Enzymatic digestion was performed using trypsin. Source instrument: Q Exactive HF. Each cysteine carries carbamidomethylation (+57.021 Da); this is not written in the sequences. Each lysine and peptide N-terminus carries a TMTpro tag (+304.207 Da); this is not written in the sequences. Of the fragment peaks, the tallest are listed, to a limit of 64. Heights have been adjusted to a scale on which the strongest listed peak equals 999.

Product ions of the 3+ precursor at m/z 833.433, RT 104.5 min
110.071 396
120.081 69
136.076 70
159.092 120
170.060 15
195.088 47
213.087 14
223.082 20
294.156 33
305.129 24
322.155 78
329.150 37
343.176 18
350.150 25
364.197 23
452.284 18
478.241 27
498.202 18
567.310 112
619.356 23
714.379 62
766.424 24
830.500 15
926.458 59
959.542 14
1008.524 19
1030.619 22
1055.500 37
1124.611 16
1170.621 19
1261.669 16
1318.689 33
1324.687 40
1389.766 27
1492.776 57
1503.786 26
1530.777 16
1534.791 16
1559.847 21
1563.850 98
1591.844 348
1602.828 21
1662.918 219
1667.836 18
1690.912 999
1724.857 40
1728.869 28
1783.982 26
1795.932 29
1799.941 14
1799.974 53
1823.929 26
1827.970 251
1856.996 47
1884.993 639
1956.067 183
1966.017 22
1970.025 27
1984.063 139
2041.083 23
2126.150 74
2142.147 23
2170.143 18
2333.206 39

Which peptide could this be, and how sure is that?
FDFPDELRPAVVHGVWYF
Confidence: 99%

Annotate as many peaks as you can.
- 329.150: y2
- 452.284: b1
- 567.310: b2
- 714.379: b3
- 926.458: b5
- 1055.500: b6
- 1324.687: b8
- 1492.776: b10
- 1591.844: b11
- 1690.912: b12
- 1827.970: b13
- 1884.993: b14
- 1984.063: b15
- 2170.143: b16
- 2333.206: b17
- 1563.850: a11
- 1662.918: a12
- 1799.974: a13
- 1856.996: a14
- 1956.067: a15
- 2142.147: a16
- 195.088: internal HG
- 213.087: internal PD
- 294.156: internal VHG
- 322.155: internal WY-CO
- 343.176: internal GVW
- 350.150: internal WY
- 110.071: imm(H)
- 120.081: imm(F)
- 136.076: imm(Y)
- 159.092: imm(W)